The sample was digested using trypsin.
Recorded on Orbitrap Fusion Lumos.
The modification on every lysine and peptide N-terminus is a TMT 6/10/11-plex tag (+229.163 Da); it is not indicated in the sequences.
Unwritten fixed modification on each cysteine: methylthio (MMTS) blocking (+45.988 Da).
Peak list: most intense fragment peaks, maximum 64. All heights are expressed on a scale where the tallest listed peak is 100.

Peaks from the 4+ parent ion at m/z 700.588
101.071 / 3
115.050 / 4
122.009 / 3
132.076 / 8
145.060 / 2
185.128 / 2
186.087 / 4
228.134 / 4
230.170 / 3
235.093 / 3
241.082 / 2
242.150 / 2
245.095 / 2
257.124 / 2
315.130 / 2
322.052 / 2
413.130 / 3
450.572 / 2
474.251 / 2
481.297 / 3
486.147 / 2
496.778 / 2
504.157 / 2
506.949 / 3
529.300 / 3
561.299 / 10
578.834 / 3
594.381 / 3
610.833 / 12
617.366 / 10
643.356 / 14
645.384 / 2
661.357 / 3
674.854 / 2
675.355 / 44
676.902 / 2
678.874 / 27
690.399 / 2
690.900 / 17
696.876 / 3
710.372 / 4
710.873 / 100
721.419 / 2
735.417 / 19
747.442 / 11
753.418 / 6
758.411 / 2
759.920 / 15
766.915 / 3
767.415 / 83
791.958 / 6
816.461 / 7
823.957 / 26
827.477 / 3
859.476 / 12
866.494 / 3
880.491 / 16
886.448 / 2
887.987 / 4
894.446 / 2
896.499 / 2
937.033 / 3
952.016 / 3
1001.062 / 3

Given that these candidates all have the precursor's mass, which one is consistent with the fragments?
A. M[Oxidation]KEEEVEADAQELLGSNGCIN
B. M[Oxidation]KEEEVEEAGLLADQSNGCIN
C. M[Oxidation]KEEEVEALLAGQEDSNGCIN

C - M[Oxidation]KEEEVEALLAGQEDSNGCIN. Compare the matched b and y ions: 5 for A, 4 for B and 10 for C.

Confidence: 99%
Peak assignments: 710.873 (b8^2); 767.415 (b9^2); 675.355 (b7^2); 823.957 (b10^2); 859.476 (b11^2); 610.833 (b6^2); 561.299 (b5^2); 186.087 (internal GQ); 887.987 (b12^2); 228.134 (y2-H2O); 115.050 (y1-H2O); 230.170 (tag ion); 101.071 (immonium Q); 952.016 (b13^2); 496.778 (b4^2); 242.150 (internal LAG); 257.124 (internal AGQ); 758.411 (b9-H2O^2); 315.130 (internal GQE); 185.128 (internal AL)